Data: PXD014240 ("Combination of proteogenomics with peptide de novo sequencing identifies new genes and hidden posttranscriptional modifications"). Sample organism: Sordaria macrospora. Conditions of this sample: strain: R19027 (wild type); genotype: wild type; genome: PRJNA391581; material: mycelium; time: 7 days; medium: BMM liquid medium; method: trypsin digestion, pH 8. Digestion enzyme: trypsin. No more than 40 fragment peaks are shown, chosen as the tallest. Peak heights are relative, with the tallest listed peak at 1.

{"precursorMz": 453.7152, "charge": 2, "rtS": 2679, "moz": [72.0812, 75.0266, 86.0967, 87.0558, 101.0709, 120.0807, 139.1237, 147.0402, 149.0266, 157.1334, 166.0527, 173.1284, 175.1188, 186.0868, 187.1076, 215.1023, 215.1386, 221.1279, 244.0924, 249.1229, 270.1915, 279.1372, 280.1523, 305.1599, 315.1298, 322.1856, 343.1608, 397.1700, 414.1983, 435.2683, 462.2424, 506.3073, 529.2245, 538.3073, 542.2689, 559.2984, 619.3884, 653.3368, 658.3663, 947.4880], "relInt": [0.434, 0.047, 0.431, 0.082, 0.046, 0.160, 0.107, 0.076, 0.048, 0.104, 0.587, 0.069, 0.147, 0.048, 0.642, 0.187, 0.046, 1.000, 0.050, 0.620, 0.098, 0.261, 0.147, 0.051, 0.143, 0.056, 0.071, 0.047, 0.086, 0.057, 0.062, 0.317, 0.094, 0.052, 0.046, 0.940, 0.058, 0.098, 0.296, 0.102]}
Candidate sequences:
  DVANEVIM(+15.99) [very strong, 98%]
Molecular formula: C37H63N9O15S
Theoretical neutral mass: 905.4164 Da
Precursor error: -0.6 ppm
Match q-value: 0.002
Observed mass: 905.416 Da
Fragment matches:
72.0812,imm. V
86.0967,imm. L/I
87.0558,imm. N
166.0527,y1
187.1076,a2
215.1023,b2
215.1386,y2-CH4SO
279.1372,y2
315.1298,internal ANE
343.1608,internal NEV
414.1983,internal VANE
529.2245,b5